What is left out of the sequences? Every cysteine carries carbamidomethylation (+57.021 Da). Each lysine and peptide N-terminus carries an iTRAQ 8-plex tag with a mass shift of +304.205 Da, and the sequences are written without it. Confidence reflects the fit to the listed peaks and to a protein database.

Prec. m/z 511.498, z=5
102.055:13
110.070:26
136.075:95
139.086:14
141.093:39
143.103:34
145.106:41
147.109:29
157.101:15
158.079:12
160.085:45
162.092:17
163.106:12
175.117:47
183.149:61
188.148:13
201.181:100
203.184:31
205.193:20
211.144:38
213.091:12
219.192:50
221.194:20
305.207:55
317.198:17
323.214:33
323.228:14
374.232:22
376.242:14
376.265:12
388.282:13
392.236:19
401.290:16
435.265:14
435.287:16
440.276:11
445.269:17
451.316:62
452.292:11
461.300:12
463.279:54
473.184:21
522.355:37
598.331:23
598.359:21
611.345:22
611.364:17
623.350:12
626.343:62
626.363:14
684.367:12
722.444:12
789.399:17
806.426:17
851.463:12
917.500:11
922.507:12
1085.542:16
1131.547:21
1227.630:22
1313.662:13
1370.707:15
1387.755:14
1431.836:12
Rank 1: SAYYKPLLSAEEAAK - near certain
Modified residues: only the fixed ones | Formula: C96[13C]21H189N26[15N]3O33 | Explained intensity: 29% | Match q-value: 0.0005 | Protein: Staphylococcal nuclease domain-containing protein 1 (Snd1, Q78PY7) | Neutral mass: 2552.454 Da | Residues whose order the peaks leave open: P6-L7, L8-S9, E12-A13
Interpreted peaks: 102.06 (Imm-E), 136.08 (Imm-Y), 392.24 (b1), 435.29 (a2), 445.27 (b2-18), 451.32 (y1), 463.28 (b2), 522.36 (y2), 598.36 (a3), 611.36 (b5^2+), 626.34 (b3), 722.44 (y4), 789.40 (b4), 851.46 (y5), 922.51 (y6), 1431.84 (b7)

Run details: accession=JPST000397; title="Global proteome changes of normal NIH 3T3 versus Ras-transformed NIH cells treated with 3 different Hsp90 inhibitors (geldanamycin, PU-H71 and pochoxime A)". Origin (species): Mus musculus. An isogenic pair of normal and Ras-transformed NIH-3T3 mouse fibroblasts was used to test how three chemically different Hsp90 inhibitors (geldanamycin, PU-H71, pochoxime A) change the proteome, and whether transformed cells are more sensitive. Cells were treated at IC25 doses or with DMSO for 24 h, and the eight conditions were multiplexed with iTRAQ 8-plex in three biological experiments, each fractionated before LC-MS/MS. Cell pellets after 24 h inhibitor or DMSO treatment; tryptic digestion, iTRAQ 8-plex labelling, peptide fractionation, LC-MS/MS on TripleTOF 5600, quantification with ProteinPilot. Sample details: material: cultured fibroblast cells; time: 24 h treatment; medium: DMEM with 10% fetal bovine serum; mixed in run: normal NIH-3T3 and Ras-transformed NIH-3T3 cells treated with vehicle (DMSO), geldanamycin, PU-H71 or pochoxime A. The peptides result from digestion with trypsin. The mass spectrometer was TripleTOF 5600.